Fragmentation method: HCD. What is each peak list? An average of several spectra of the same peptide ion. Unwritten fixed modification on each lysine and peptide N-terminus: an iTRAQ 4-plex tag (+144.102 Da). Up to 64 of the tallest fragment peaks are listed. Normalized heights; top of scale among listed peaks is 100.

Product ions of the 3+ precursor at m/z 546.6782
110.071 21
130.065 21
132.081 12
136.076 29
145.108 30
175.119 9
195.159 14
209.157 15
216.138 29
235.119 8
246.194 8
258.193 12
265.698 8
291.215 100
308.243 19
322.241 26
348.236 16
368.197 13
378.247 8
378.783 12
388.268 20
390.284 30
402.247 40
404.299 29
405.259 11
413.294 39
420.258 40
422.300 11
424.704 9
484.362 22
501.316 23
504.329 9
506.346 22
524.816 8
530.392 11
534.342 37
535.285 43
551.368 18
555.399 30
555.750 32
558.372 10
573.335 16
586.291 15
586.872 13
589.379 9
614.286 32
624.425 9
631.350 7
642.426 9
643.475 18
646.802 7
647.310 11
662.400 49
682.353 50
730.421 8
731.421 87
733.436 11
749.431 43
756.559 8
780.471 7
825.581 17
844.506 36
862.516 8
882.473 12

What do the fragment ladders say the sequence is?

For precursor m/z 546.6782 and charge 3+: neutral mass 1637.013 Da.

Take water plus a proton (19.018) as the start and read the y series from the C-terminus:
y1 291.215: +272.197 = K(+144.10)
y2 420.258: +129.043 = E
y3 535.285: +115.027 = D
y4 682.353: +147.068 = F
y6 882.473: +200.120 = possibly L/I + S, or T + V (order not shown)
End of the y ladder to MH+: 755.55 = a gap (residues unknown)

b-ion ladder, read starting at the N-terminus, from a single proton (1.007):
b2 530.392: +529.385 = possibly K(+144.10) + L/I, after taking off the terminal +144.10 (order not shown)
b3 643.475: +113.083 = L/I
b4 756.559: +113.084 = L/I

So far the sequence reads {529.385}LL{200.120}FDEK, with masses in place of the unread parts. I and L are not distinguished.

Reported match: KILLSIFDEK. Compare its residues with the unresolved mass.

529.385: [iTRAQ4plex]-K[iTRAQ4plex]I, 529.383 by calculation
200.120: SI, 200.116 by calculation
The whole peptide comes to 1637.013 Da, against 1637.013 measured.

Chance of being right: 0.99
Fragment assignments: 291.215: y1 | 420.258: y2 | 535.285: y3 | 682.353: y4 | 882.473: y6 | 209.157: b1²⁺ | 530.392: b2 | 265.698: b2²⁺ | 643.475: b3 | 322.241: b3²⁺ | 756.559: b4 | 378.783: b4²⁺ | 422.300: b5²⁺ | 402.247: y2-H2O | 825.581: b5-H2O | 413.294: b5-H2O²⁺ | 145.108: cleaved tag